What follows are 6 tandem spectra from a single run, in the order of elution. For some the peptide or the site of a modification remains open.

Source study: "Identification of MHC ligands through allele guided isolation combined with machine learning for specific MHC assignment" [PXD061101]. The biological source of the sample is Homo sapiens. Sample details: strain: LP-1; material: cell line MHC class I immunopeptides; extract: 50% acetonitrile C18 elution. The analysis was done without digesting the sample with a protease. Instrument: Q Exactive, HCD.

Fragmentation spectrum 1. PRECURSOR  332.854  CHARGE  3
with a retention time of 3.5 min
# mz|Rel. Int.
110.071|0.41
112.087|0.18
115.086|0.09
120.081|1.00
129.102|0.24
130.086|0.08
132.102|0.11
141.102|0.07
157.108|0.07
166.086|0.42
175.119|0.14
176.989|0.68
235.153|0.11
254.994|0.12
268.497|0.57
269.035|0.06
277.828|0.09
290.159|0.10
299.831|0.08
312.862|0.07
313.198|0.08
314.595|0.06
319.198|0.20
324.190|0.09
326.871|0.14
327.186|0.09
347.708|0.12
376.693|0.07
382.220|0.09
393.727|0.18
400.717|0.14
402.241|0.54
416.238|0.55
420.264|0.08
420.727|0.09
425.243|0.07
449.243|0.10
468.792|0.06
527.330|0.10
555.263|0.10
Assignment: RPAGVRGHF (firm, 99%)
Protein's organism: Homo sapiens
Annotated peaks:
ion	m/z
imm(H)	110.071
imm(R-NH3)	112.087
imm(F)	120.081
y1	166.086
internal GVR	313.198
b6^2	319.198
b7^2	347.708
b4	382.220
b8^2	416.238
y8^2	420.727

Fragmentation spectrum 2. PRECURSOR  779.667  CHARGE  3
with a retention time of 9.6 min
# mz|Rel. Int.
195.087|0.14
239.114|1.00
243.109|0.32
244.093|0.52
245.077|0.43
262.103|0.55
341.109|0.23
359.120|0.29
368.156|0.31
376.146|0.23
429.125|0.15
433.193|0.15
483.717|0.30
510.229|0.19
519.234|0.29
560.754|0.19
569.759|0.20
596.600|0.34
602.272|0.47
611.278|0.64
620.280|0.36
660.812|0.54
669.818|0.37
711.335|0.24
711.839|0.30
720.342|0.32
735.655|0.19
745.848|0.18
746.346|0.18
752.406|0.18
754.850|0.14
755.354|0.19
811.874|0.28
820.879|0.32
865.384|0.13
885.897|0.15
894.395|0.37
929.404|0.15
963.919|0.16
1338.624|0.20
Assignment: THETGTTHTATTVTSNM[Oxidation]SSNQD (firm, 99%)
Protein's organism: Homo sapiens
Annotated peaks:
ion	m/z
b2	239.114
internal NQ	243.109
y2-H2O	244.093
y2-NH3	245.077
y2	262.103
y3-NH3	359.120
b3	368.156
y3	376.146
b8^2	433.193
b9^2	483.717
b10-H2O^2	510.229
b10^2	519.234
b11-H2O^2	560.754
b11^2	569.759
b12-H2O^2	611.278
b12^2	620.280
b13-H2O^2	660.812
b13^2	669.818
b14-H2O^2	711.335
b14-H2O^2 isotope	711.839
b14^2	720.342
b15-H2O^2	754.850
b15-H2O^2 isotope	755.354
b16-H2O^2	811.874
b16^2	820.879
b8	865.384
b17^2	894.395
b18-NH3^2	929.404
b13	1338.624

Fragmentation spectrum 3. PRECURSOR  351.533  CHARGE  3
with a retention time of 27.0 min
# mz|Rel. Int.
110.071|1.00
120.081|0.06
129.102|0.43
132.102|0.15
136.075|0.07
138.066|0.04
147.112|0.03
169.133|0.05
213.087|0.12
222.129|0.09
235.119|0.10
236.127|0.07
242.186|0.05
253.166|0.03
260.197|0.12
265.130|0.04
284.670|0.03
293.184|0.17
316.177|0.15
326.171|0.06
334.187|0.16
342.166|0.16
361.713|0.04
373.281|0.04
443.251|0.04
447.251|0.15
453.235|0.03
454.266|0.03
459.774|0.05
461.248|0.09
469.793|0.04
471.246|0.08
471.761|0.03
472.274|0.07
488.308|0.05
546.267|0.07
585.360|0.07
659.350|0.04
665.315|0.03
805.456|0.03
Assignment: LRFSSRSSL (tentative, 60%); or HQREIEKL (speculative, 10%); or anything else (speculative, 30%)
More than one sequence is compatible with the scan.
Annotated peaks for the leading candidate:
ion	m/z
imm(F)	120.081
y1	132.102
b2-NH3	253.166
b8^2	461.248

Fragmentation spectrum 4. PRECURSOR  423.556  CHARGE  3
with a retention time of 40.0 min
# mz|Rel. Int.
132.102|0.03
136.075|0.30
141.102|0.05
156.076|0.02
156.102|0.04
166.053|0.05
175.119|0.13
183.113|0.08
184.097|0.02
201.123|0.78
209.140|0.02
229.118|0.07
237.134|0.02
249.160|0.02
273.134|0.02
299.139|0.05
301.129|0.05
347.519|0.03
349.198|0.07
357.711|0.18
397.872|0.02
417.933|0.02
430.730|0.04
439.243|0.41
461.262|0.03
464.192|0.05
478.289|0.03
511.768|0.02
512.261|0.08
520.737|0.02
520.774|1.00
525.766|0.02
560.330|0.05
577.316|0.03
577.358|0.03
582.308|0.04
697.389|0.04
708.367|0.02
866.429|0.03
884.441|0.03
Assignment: DLYYHVFRR (firm, 99%)
Protein's organism: Homo sapiens
Annotated peaks:
ion	m/z
imm(Y)	136.075
y1	175.119
a2	201.123
internal HV-CO	209.140
b2	229.118
internal HV	237.134
internal YH-CO	273.134
internal YH	301.129
y7^3	347.519
y5-NH3^2	349.198
y5^2	357.711
y6-NH3^2	430.730
y6^2	439.243
y3-NH3	461.262
internal YYH	464.192
y3	478.289
y7-NH3^2	512.261
y7^2	520.774
y4-NH3	560.330
y8^2	577.316
y4	577.358
y5-NH3	697.389

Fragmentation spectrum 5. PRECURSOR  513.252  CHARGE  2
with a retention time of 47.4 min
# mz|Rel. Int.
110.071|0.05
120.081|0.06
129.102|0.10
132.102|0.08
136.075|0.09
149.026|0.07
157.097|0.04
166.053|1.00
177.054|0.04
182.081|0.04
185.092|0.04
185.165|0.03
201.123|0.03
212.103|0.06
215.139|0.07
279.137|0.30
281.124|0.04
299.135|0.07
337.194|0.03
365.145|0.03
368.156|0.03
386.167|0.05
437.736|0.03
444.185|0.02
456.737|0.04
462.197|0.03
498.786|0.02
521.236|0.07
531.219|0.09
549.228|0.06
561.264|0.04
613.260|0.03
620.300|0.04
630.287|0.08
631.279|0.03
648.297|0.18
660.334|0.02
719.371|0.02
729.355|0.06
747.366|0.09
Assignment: SPNSYVVIM[Oxidation] (firm, 99%)
Protein's organism: Homo sapiens
Annotated peaks:
ion	m/z
imm(Y)	136.075
a2	157.097
y1	166.053
b2	185.092
internal PN	212.103
y2-CH4SO	215.139
y2	279.137
b3-H2O	281.124
b3	299.135
internal NSY	365.145
b4-H2O	368.156
b4	386.167
internal PNSY	462.197
a5	521.236
b5-H2O	531.219
b5	549.228
internal PNSYV	561.264
a6	620.300
b6-H2O	630.287
b6	648.297
internal PNSYVV	660.334
a7	719.371
b7-H2O	729.355
b7	747.366

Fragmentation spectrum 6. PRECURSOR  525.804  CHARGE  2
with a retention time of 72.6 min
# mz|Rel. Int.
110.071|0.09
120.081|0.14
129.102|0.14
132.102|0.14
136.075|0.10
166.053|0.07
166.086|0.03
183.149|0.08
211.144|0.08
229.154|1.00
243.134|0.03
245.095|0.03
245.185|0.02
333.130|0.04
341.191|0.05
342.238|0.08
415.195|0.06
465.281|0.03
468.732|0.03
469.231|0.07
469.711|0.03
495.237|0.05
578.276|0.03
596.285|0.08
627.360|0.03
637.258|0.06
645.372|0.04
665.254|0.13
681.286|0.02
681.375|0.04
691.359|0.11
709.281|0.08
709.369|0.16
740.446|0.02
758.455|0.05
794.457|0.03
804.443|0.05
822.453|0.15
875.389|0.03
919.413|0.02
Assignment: M[Oxidation]PLHTIIPL (firm, 99%)
Protein's organism: Homo sapiens
Annotated peaks:
ion	m/z
imm(H)	110.071
y1	132.102
y2-H2O	211.144
y2	229.154
b2	245.095
y3	342.238
internal LHTI	465.281
b4	495.237
b5-H2O	578.276
b5	596.285
b6-CH4SO	645.372
a6	681.375
b6-H2O	691.359
b6	709.369
b7-CH4SO	758.455
a7	794.457
b7-H2O	804.443
b7	822.453